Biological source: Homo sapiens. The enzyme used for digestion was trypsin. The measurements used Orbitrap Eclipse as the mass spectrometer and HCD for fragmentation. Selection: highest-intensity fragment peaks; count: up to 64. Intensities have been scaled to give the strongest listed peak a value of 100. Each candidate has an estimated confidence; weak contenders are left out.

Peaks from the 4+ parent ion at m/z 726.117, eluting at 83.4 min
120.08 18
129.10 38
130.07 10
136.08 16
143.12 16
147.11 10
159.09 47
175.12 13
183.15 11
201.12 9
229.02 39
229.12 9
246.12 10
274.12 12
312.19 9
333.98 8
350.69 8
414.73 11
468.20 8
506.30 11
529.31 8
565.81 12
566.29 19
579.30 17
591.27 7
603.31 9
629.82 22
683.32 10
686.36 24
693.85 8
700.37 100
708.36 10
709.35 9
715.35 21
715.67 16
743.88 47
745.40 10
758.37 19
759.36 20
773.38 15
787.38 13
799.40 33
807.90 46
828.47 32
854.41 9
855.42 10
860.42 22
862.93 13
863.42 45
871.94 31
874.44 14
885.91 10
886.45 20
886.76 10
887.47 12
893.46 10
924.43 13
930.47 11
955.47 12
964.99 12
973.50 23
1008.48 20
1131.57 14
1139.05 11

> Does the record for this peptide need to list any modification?
No, there is none to report.

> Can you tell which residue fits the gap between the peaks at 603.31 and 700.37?
The spacing comes out at 97.06. That corresponds to proline (P), residue mass 97.05.

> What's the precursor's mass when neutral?
M = (m/z − 1.00728) × 4 = 2900.439 Da.

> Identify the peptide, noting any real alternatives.
LPGDKEFVSWQQDLEDSVKPTQQAR, 0.99

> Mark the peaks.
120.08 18 imm(F)
129.10 38 n/a
130.07 10 n/a
136.08 16 n/a
143.12 16 n/a
147.11 10 n/a
159.09 47 imm(W)
175.12 13 y1
183.15 11 a2
201.12 9 internal-DL-CO
229.02 39 n/a
229.12 9 internal-DL
246.12 10 internal-SW-CO
274.12 12 internal-SW
312.19 9 n/a
333.98 8 n/a
350.69 8 y6++
414.73 11 y7++
468.20 8 n/a
506.30 11 n/a
529.31 8 n/a
565.81 12 n/a
566.29 19 n/a
579.30 17 n/a
591.27 7 n/a
603.31 9 y5
629.82 22 y11++
683.32 10 n/a
686.36 24 y12++
693.85 8 n/a
700.37 100 y6
708.36 10 b12++
709.35 9 n/a
715.35 21 n/a
715.67 16 n/a
743.88 47 y13++
745.40 10 n/a
758.37 19 n/a
759.36 20 n/a
773.38 15 n/a
787.38 13 b7
799.40 33 y14-NH3++
807.90 46 y14++
828.47 32 y7
854.41 9 n/a
855.42 10 n/a
860.42 22 n/a
862.93 13 y15-H2O++
863.42 45 y15-NH3++
871.94 31 y15++
874.44 14 n/a
885.91 10 n/a
886.45 20 b8
886.76 10 n/a
887.47 12 n/a
893.46 10 n/a
924.43 13 n/a
930.47 11 n/a
955.47 12 b9-H2O
964.99 12 y16++
973.50 23 b9
1008.48 20 y17++
1131.57 14 y19++
1139.05 11 n/a

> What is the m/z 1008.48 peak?
For m/z 1008.48, the assignment is y17++: the last 17 residues (SWQQDLEDSVKPTQQAR), charge 2+.

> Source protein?
5'-AMP-activated protein kinase subunit beta-2 (PRKAB2, O43741), residues 53 to 77.

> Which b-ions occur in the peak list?
b7, b8, b9 and b12.